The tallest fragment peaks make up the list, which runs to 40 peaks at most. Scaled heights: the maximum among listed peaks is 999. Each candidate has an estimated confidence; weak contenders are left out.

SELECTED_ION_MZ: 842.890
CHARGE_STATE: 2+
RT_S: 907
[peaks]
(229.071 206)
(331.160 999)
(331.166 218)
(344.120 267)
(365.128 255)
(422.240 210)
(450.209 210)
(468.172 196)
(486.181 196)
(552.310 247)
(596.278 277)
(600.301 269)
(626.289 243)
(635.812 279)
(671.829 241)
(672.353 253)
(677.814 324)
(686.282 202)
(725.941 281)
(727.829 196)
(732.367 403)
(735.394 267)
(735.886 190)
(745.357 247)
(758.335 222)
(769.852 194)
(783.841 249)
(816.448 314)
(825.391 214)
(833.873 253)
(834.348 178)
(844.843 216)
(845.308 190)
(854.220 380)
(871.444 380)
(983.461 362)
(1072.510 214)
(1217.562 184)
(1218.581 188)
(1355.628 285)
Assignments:
331.160  y3
596.278  y5
871.444  y7
600.301  y10++
635.812  y11++
486.181  b5
1217.562  b11
677.814  b12++
450.209  y4-H2O
983.461  y8-NH3
468.172  b5-H2O
833.873  parent-H2O++
Peptide: (ac)-GEDAAQAEKFQHPNT
Probability correct: 90%
Mods: acetylation on the N-terminus
Chemical formula: C71H105N21O27
Calculated mass: 1683.7489 Da
Intensity explained: 37%
Cleavages seen: 6 of 14
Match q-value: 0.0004
Protein: Caveolae-associated protein 2 (Cavin2, Q63918)
Location: 2-16
Species: Mus musculus
Order not shown by the fragments: G1-A4, Q6-E8, K9-F10, P13-T15

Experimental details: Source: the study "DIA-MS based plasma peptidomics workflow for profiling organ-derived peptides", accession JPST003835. The sample is from Mus musculus. The sample: material: liver; extract: endogenous peptide extract. No protease step here; the peptides were measured undigested. For these measurements the instrument was timsTOF HT.